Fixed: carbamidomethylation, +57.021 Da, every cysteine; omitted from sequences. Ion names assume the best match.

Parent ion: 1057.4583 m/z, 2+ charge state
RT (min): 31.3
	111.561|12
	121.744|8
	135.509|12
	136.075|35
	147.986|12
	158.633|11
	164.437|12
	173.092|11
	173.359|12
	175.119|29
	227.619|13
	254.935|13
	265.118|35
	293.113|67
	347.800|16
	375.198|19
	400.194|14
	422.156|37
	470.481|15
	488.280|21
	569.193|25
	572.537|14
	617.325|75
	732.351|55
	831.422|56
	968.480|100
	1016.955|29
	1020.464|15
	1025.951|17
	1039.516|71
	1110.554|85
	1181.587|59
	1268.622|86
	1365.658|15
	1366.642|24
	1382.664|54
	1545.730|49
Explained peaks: 968.480: y8+ | 1268.622: y12+ | 1110.554: y10+ | 617.325: y5+ | 1039.516: y9+ | 293.113: b2+ | 1181.587: y11+ | 831.422: y7+ | 732.351: y6+ | 1382.664: y13+ | 1545.730: y14+ | 422.156: b3+ | 136.075: Imm-Y | 265.118: a2+ | 175.119: y1+ | 569.193: b4+ | 488.280: y4+ | 375.198: y3+
Candidates, best first:
#1 YEEM[+15.9949]YNSAAAHVDEIAER - 0.99
PTMs: oxidation on M4
Elemental formula: C89H132N24O34S
Monoisotopic mass: 2112.9058 Da
Share of listed intensity explained: 78%
Bond coverage: 15 of 17
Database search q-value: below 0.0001
Measured neutral mass: 2112.902 Da
Residues the ladder does not order: Y1-E2, A16-E17

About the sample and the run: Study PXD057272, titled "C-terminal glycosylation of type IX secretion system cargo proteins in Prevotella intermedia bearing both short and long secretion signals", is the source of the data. Material from Prevotella intermedia ATCC 25611 = DSM 20706 was analysed. Sample conditions: strain: ATCC 25611; medium: brain-heart infusion and tryptic soy broth with hemin, vitamin K and cysteine; time: 24 h growth. Digest: trypsin. Note that the instrument was Orbitrap Fusion Lumos.